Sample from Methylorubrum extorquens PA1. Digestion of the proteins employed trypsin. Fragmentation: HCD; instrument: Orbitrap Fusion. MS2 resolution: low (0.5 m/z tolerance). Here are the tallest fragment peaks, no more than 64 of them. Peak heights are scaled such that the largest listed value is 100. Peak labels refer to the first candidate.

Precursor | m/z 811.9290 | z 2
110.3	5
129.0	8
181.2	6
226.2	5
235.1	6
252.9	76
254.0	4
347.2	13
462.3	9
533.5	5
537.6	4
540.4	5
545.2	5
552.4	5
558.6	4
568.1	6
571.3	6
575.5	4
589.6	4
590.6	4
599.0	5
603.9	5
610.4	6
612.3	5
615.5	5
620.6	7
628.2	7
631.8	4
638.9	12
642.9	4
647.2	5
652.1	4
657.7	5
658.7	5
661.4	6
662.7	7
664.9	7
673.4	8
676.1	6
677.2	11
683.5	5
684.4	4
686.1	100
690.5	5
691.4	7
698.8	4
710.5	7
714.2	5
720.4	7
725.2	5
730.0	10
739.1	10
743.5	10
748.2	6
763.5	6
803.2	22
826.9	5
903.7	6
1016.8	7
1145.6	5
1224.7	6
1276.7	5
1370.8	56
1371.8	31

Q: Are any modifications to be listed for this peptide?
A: No.

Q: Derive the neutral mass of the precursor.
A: 1621.843 Da, i.e. (m/z − 1.00728) × 2.

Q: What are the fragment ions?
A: 347.2 y3 | 462.3 y4 | 661.4 y6 | 903.7 y8 | 1016.8 y9 | 1145.6 y10 | 1370.8 y12 | 686.1 y12(2+) | 743.5 y13(2+) | 252.9 b2 | 720.4 b6 | 1276.7 b11 | 638.9 b11(2+) | 739.1 b13(2+) | 129.0 y1-H2O | 677.2 y12-H2O(2+) | 235.1 b2-H2O | 673.4 b12-H2O(2+) | 730.0 b13-H2O(2+) | 803.2 parent-H2O(2+) | 1371.8 y12+i

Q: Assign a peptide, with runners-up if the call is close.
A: HDPKELNKQADSIK (confidence 99%)

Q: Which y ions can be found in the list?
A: y3, y4, y6, y8, y9, y10, y12 and y13.

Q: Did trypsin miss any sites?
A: Cleavage was missed after K4 and K8, for a total of 2.